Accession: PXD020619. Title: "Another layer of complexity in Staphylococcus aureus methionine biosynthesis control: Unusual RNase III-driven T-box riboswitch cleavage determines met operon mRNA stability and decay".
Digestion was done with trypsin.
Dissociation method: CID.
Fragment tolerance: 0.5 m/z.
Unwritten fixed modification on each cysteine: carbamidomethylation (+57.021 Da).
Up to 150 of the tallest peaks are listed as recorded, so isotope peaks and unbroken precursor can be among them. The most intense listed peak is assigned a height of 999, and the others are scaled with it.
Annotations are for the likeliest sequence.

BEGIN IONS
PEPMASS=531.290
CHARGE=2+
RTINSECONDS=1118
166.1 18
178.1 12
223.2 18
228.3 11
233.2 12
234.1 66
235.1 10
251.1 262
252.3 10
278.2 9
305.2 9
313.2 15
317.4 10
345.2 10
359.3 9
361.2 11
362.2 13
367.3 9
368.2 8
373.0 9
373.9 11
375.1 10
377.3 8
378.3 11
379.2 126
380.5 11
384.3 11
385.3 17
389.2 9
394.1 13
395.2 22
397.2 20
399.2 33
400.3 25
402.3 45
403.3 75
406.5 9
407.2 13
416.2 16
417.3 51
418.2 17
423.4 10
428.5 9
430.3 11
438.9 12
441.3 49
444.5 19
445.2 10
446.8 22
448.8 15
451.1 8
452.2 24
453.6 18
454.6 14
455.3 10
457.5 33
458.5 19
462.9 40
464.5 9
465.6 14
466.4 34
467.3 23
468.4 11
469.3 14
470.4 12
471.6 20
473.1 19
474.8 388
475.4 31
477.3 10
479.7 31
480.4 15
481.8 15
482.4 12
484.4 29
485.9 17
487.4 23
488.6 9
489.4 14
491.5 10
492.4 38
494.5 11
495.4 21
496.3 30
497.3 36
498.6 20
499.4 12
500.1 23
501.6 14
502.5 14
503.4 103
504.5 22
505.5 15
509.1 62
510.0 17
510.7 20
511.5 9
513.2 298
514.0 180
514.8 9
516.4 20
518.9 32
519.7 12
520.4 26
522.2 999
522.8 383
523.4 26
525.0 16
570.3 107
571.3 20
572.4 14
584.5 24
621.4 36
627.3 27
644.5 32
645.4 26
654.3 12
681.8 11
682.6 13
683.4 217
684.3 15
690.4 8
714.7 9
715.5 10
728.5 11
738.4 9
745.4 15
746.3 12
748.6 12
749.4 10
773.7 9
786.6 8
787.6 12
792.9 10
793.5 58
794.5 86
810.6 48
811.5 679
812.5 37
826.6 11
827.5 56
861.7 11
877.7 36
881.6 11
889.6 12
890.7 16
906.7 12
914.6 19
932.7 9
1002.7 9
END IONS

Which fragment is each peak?
y3 +QQR(+10.01) 441.3, y4 +E 570.3, y5 +I 683.4, y6 +Q 811.5, y7^2 +H 474.8, b2 +IH 251.1, b3 +Q 379.2, b4 +I 492.4, b5 +E 621.4, y6-H2O 793.5, y6-NH3 794.5, precursor-H2O^2 522.2, y4 13C 571.3, y5 13C 684.3, y6 13C 812.5

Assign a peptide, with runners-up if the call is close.
IHQIEQQR(+10.01)
How sure: 99%

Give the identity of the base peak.
Ion precursor-H2O^2 is the peak at m/z 522.2: the whole peptide after loss of water.

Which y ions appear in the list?
y3, y4, y5, y6 and y7.

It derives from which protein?
Bifunctional protein PyrR (pyrR, A6QG99), residues 53 to 60.

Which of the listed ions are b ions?
b2, b3, b4 and b5.